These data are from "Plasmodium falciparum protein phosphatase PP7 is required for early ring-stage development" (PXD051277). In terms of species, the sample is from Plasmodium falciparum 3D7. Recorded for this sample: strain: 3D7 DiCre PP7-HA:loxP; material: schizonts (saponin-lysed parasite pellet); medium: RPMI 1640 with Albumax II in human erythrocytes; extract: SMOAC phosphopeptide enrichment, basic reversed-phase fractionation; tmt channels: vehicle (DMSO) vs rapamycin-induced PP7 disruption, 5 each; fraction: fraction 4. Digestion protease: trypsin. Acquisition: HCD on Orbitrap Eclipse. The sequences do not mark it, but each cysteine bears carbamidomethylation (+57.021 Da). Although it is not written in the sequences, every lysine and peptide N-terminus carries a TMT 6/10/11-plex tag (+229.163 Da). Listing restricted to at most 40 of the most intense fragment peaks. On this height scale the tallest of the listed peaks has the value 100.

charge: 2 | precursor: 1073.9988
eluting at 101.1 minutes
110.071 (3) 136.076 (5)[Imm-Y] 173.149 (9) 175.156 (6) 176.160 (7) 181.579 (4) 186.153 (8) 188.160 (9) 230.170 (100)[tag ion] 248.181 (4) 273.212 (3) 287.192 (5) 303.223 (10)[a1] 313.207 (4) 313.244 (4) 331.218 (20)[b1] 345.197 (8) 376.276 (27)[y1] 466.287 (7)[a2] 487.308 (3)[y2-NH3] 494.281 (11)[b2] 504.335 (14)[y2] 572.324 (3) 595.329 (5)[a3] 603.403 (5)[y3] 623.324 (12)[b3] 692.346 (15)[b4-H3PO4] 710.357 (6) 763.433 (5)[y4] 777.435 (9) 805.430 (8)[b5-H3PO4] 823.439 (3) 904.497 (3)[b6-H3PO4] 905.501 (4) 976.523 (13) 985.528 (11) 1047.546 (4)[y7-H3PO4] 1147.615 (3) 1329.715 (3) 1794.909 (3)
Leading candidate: TYES[+79.9663]LVS[+79.9663]TNCVQK
Estimated confidence: tentative
Other possibilities: TYESLVS[+79.9663]T[+79.9663]NCVQK (tentative); TYES[+79.9663]LVST[+79.9663]NCVQK (speculative)
Protein: histone deacetylase (PF3D7_1008000, Q8IJW3) | Organism: Plasmodium falciparum